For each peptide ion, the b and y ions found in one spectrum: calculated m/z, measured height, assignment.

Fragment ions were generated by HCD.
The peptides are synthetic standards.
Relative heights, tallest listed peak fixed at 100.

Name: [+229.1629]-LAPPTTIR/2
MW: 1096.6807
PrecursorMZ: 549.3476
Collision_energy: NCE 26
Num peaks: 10
175.119 66 y_1
288.203 4 y_2
343.254 71 b_1
414.291 100 b_2
511.344 5 b_3
684.404 91 y_6
709.445 15 b_5
755.441 89 y_7
810.492 35 b_6
923.576 46 b_7

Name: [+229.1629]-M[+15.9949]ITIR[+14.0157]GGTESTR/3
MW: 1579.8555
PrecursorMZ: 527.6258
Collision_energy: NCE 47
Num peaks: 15
175.119 100 y_1
276.167 8 y_2
363.199 41 y_3
377.206 10 b_1
439.228 2 y_8++
490.290 8 b_2
492.241 11 y_4
495.770 68 y_9++
546.294 10 y_10++
591.337 5 b_3
593.289 8 y_5
602.836 14 y_11++
650.310 16 y_6
653.355 3 b_10++
707.332 77 y_7

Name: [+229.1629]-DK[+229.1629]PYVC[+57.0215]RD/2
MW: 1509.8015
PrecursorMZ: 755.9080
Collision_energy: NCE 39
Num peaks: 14
290.146 9 y_2
345.197 57 b_1
450.177 13 y_3
481.789 30 b_4++
531.323 17 b_5++
549.245 9 y_4
583.813 100 y_7++
611.339 7 b_6++
689.389 17 b_7++
702.455 15 b_2
809.361 27 y_6
962.571 6 b_4
1061.640 8 b_5
1166.619 37 y_7

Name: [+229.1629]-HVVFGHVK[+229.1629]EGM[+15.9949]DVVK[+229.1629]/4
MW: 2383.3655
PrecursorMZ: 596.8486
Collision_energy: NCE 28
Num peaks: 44
184.118 2 b_1++
233.652 7 b_2++
238.176 1 y_2++
283.187 10 b_3++
356.721 3 b_4++
367.229 57 b_1
376.276 78 y_1
385.232 8 b_5++
418.741 2 y_5++
453.761 63 b_6++
454.952 33 b_8+++
466.298 72 b_2
475.344 100 y_2
497.966 29 b_9+++
503.295 19 b_7++
516.973 24 b_10+++
539.313 12 y_10+++
558.320 6 y_11+++
565.366 58 b_3
565.985 11 b_11+++
574.413 38 y_3
604.327 53 b_12+++
607.343 10 y_12+++
637.350 12 b_13+++
640.366 3 y_13+++
670.373 3 b_14+++
681.924 11 b_8++
689.440 27 y_4
690.402 43 y_8++
712.434 33 b_4
739.936 24 y_9++
746.445 5 b_9++
769.456 91 b_5
774.956 5 b_10++
808.466 7 y_10++
836.475 4 y_5
836.976 8 y_11++
893.496 6 y_6
905.987 4 b_12++
906.515 12 b_6
910.511 8 y_12++
960.045 3 y_13++
1005.583 4 b_7
1022.539 5 y_7

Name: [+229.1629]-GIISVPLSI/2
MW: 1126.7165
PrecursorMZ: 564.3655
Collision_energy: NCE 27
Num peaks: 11
132.102 4 y_1
219.134 34 y_2
332.218 1 y_3
400.276 2 b_2
429.271 44 y_4
513.360 4 b_3
600.392 17 b_4
699.460 100 b_5
796.513 1 b_6
909.597 23 b_7
996.629 3 b_8

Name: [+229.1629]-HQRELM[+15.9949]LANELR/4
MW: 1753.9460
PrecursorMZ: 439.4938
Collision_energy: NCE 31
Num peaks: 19
175.119 12 y_1
184.118 1 b_1++
260.815 4 b_4+++
288.203 21 y_2
298.510 17 b_5+++
326.198 4 b_3++
347.522 49 b_6+++
367.229 2 b_1
390.719 12 b_4++
417.246 9 y_3
447.261 52 b_5++
520.779 100 b_6++
531.289 63 y_4
577.321 28 b_7++
602.326 14 y_5
612.840 5 b_8++
669.861 2 b_9++
715.410 5 y_6
1040.551 1 b_6

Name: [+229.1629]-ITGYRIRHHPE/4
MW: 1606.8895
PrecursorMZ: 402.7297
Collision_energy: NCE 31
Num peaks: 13
148.060 4 y_1
245.113 79 y_2
343.254 7 b_1
363.896 3 b_7+++
382.172 1 y_3
409.582 14 b_8+++
410.748 4 b_5++
455.268 100 b_9+++
501.323 3 b_3
545.340 13 b_7++
582.805 2 y_9++
613.870 14 b_8++
633.329 3 y_10++

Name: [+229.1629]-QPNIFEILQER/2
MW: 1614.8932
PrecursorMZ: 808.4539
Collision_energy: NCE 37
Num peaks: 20
175.119 29 y_1
304.162 5 y_2
358.229 100 b_1
432.220 5 y_3
455.282 2 b_2
545.304 8 y_4
569.324 12 b_3
629.843 1 y_10++
658.388 21 y_5
682.409 19 b_4
787.431 8 y_6
829.477 8 b_5
934.499 16 y_7
958.520 30 b_6
1047.583 7 y_8
1071.604 12 b_7
1161.626 7 y_9
1184.688 6 b_8
1258.679 99 y_10
1312.746 2 b_9

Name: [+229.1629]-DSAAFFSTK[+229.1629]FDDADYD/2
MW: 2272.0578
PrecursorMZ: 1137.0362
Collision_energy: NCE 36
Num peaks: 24
297.108 1 y_2
345.197 37 b_1
432.229 23 b_2
503.266 35 b_3
574.303 48 b_4
707.393 20 b_9++
721.372 38 b_5
780.927 10 b_10++
838.440 63 b_11++
868.440 22 b_6
895.954 100 b_12++
931.472 11 b_13++
955.472 14 b_7
988.986 95 b_14++
1056.520 14 b_8
1070.517 16 b_15++
1217.552 12 y_8
1318.600 7 y_9
1405.632 11 y_10
1552.700 8 y_11
1699.769 5 y_12
1770.806 3 y_13
1841.843 1 y_14
1928.875 1 y_15

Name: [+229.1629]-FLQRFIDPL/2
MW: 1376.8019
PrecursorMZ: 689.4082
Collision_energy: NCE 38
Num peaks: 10
229.155 9 y_2
344.182 1 y_3
377.239 4 b_1
387.745 7 b_4++
461.279 3 b_5++
490.323 4 b_2
517.821 4 b_6++
575.335 100 b_7++
618.381 2 b_3
1149.662 2 b_7